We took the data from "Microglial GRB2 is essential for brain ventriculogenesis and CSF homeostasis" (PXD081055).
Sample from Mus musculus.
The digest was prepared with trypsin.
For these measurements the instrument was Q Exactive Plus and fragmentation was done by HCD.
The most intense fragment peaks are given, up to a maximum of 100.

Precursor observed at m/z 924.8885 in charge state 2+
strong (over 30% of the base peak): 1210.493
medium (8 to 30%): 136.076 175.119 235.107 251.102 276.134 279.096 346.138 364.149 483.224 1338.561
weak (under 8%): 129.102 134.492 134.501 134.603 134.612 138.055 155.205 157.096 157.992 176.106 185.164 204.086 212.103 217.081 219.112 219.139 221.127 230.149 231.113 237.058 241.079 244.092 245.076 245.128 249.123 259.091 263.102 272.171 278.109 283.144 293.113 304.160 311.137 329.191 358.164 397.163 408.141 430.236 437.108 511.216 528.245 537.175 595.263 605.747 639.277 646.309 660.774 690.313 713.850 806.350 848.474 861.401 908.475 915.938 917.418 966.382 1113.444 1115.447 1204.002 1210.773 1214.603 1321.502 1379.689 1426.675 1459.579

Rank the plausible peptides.
FTDFQPFC[Carbamidomethyl]C[Carbamidomethyl]SETGPR
P(correct): 99%

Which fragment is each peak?
175.119: y1 +R, 272.171: y2 +P, 329.191: y3 +G, 430.236: y4 +T, 646.309: y6 +SE, 806.350: y7 +C[Carbamidomethyl], 966.382: y8 +C[Carbamidomethyl], 1113.444: y9 +F, 1210.493: y10 +P, 605.747: y10^2, 1338.561: y11 +Q, 249.123: b2 +FT, 364.149: b3 +D, 511.216: b4 +F, 639.277: b5 +Q, 660.774: y11-18^2, 231.113: b2-18, 346.138: b3-18, 221.127: a2, 483.224: a4, 217.081: int(TD), 235.107: int(DF-28), 245.128: int(PF), 263.102: int(DF), 276.134: int(FQ)